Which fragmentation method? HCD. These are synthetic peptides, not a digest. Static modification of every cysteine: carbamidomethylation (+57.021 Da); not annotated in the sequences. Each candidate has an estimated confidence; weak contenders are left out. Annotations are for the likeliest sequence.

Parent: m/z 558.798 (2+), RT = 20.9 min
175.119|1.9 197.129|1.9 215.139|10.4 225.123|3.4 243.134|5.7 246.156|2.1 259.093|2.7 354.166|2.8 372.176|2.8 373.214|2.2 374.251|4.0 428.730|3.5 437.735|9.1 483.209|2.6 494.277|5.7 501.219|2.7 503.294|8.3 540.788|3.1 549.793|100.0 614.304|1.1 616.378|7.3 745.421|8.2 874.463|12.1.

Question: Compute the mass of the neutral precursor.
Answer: With 1.00728 as the proton mass, (m/z − 1.00728) × 2 = 1115.581 Da.

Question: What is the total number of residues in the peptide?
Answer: Its length is 9 residues.

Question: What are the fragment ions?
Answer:
  175.119 y1
  246.156 y2
  374.251 y3
  503.294 y4
  616.378 y5
  745.421 y6
  373.214 y6²⁺
  874.463 y7
  437.735 y7²⁺
  494.277 y8²⁺
  243.134 b2
  372.176 b3
  501.219 b4
  614.304 b5
  428.730 y7-H2O²⁺
  225.123 b2-H2O
  354.166 b3-H2O
  483.209 b4-H2O
  215.139 a2
  549.793 parent-H2O²⁺
  259.093 internal-EE

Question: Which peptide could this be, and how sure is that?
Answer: ELEEIEKAR
ID confidence: 99%

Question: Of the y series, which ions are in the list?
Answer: y1, y2, y3, y4, y5, y6, y7 and y8.

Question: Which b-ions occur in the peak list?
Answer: b2, b3, b4 and b5.

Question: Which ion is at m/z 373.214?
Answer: At m/z 373.214 the ion is y6²⁺, which denotes the last 6 residues (EIEKAR), charge 2+.